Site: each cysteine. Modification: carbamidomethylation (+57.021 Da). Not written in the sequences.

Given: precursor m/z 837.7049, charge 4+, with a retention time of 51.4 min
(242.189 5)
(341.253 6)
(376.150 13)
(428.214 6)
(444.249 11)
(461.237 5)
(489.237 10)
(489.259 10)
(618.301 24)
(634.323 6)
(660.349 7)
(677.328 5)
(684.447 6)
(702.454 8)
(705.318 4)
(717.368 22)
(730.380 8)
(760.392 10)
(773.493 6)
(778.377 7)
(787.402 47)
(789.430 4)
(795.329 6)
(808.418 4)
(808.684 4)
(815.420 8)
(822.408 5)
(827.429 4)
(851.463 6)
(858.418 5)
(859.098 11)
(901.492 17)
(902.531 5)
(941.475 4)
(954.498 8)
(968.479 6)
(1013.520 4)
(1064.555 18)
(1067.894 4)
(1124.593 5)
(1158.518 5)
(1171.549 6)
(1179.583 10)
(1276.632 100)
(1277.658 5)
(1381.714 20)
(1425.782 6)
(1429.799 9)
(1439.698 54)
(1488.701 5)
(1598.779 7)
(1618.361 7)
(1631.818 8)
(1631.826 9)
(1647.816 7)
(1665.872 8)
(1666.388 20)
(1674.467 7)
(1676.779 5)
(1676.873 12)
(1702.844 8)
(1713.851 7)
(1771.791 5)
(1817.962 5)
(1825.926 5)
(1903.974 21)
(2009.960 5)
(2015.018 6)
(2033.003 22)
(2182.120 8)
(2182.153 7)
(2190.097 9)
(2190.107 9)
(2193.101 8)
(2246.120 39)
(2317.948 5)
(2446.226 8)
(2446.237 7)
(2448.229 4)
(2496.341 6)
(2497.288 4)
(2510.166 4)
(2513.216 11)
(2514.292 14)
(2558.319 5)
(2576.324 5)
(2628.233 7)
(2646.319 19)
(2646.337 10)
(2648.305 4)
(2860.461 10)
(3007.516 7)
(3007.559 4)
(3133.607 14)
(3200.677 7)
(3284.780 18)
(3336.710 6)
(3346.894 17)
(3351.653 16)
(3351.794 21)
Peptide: LKVFTLAESLGGVESLANHPALM(ox)THASIPAEK
Chance of being right: 90%
Molecular formula: C149H243N39O46S | Matched intensity: 23% | Backbone bonds with an ion: 14 of 31 | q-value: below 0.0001
Identified fragments: 242.19 b2; 341.25 b3; 444.25 y4; 461.24 y13^3+; 634.32 y12-NH3^2+; 684.45 b6-H2O; 702.45 b6; 730.38 y21^3+; 773.49 b7; 859.10 y25^3+; 902.53 b8; 1067.89 b31^3+; 1381.71 y13; 1903.97 y18; 2015.02 y19-H2O; 2033.00 y19; 2182.12 y22-CH4SO; 2246.12 y22; 2446.24 y24; 2496.34 b24; 2646.32 y26; 2860.46 y28; 3007.52 y29

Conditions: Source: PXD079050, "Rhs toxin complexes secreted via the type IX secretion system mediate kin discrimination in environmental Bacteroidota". Sampled organism(s): Chryseobacterium nematophagum. The sample: material: culture supernatant (secreted proteins); time: overnight culture; extract: TCA precipitation. The protease here was trypsin. MS instrument: timsTOF HT.